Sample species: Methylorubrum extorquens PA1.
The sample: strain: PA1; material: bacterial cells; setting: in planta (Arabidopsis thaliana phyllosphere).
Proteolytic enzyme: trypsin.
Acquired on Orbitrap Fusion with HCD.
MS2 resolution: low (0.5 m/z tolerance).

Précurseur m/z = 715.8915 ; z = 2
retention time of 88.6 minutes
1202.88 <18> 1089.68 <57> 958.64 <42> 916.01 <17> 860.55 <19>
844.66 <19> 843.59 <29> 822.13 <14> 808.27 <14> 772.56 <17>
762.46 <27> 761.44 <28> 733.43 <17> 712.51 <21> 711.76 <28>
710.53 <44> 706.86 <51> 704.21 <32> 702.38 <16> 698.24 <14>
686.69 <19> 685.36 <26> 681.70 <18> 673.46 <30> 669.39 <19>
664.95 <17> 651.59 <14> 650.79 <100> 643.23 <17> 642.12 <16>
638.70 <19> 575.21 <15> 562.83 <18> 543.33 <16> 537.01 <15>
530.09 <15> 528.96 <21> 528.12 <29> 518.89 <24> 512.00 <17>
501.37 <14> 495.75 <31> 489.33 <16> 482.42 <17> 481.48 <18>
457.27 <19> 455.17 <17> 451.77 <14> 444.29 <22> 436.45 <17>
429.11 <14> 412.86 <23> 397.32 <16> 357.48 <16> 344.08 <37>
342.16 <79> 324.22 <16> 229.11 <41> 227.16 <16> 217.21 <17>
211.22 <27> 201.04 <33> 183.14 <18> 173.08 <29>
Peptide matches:
1. MPLMDGIALSLAAK: 99%
PTMs: none | Elemental formula: C63H111N15O18S2 | Error: +0.8 ppm | Backbone bonds with an ion: 7 of 13 | Protein: Response regulator (BK022_08310, A0A1S1P7C4) | Residues: 57-70 | Species: Methylorubrum extorquens | Stretches of unproven order: G6-I7, A8-L9, S10-K14
Peak labels: 201.04 a(2); 211.22 b(2)-H2O; 229.11 b(2); 324.22 b(3)-H2O; 342.16 b(3); 455.17 b(4)-H2O; 489.33 y(5); 650.79 y(13)^2; 673.46 y(7); 706.86 parent-H2O^2; 843.59 y(9); 844.66 y(9) isotope; 958.64 y(10); 1089.68 y(11)